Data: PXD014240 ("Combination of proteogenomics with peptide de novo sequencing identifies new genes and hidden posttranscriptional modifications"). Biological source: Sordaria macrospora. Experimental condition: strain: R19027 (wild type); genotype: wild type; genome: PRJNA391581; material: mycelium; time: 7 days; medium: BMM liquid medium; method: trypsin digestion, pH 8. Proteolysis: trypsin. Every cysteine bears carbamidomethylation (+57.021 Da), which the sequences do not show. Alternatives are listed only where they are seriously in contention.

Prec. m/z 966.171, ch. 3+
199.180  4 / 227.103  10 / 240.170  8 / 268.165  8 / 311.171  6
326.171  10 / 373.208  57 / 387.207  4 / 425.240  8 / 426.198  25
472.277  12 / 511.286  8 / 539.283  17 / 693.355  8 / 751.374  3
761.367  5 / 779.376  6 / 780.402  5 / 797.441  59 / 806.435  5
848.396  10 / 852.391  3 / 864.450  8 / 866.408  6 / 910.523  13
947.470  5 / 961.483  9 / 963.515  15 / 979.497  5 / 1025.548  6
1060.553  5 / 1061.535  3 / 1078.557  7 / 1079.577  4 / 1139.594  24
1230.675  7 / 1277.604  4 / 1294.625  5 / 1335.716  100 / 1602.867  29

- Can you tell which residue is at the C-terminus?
  K (lysine).

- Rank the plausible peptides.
  ILCATGYSLVSEPGLPVNDIPEVVPEK
Confidence in the match: almost certain, 99%
Other contenders: none

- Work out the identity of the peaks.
  373.21	y3
472.28	y4
797.44	y7
910.52	y8
1025.55	y9
1139.59	y10
1335.72	y12
1602.87	y15
387.21	b3
779.38	b7
866.41	b8
979.50	b9
1078.56	b10
1294.63	b12
761.37	b7-18
848.40	b8-18
961.48	b9-18
1060.55	b10-18
199.18	a2
227.10	int EP
268.17	int PGL
311.17	int PVN
326.17	int DIP
425.24	int PEVV
426.20	int PVND
539.28	int PVNDI